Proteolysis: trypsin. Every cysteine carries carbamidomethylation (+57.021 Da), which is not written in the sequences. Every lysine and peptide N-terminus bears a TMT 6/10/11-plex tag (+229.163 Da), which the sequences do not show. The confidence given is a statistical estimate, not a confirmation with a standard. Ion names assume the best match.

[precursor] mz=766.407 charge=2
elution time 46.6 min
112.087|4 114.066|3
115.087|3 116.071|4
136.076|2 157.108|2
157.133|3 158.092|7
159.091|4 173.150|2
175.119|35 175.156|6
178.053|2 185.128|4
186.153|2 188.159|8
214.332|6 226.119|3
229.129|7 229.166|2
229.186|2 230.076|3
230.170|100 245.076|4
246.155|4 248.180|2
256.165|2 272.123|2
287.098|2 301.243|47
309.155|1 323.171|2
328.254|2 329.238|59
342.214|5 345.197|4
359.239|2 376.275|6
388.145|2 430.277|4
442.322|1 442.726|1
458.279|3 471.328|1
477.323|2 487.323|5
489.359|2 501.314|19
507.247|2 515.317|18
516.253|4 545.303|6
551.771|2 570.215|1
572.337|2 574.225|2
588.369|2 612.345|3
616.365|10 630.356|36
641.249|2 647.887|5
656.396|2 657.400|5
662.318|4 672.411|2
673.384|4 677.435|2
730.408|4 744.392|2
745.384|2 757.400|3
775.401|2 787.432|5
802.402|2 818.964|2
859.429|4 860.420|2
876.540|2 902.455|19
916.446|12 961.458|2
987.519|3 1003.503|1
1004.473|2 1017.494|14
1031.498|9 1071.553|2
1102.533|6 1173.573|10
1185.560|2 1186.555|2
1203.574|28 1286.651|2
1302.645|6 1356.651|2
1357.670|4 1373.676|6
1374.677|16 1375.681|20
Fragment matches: {"175.119": "y1 +R", "246.155": "y2 +A", "359.239": "y3 +L", "430.277": "y4 +A", "501.314": "y5 +A", "630.356": "y6 +E", "745.384": "y7 +D", "802.402": "y8 +G", "859.429": "y9 +G", "916.446": "y10 +G", "1017.494": "y11 +T", "1203.574": "y12 +W", "329.238": "b1 +V", "515.317": "b2 +W", "616.365": "b3 +T", "673.384": "b4 +G", "730.408": "b5 +G", "787.432": "b6 +G", "902.455": "b7 +D", "1031.498": "b8 +E", "1102.533": "b9 +A", "1173.573": "b10 +A", "1286.651": "b11 +L", "157.108": "y1-H2O", "158.092": "y1-NH3", "229.129": "y2-NH3", "342.214": "y3-NH3", "612.345": "y6-H2O", "1185.560": "y12-H2O", "1186.555": "y12-NH3", "301.243": "a1", "487.323": "a2", "588.369": "a3", "1003.503": "a8", "757.400": "precursor-H2O^2+", "157.133": "int AL-CO", "185.128": "int AL", "230.076": "int GGD", "245.076": "int DE", "256.165": "int AAL", "272.123": "int EAA", "287.098": "int GGGD", "112.087": "Imm-R-NH3", "159.091": "Imm-W", "230.170": "intact tag"}
Potential peptides:
1. VWTGGGDEAALAR [almost certain]
Modifications: only the fixed ones | Elemental formula: C64[13C]4H107N18[15N]O21 | Explained intensity: 74% | Measured neutral mass: 1530.799 Da | Residues the ladder does not order: none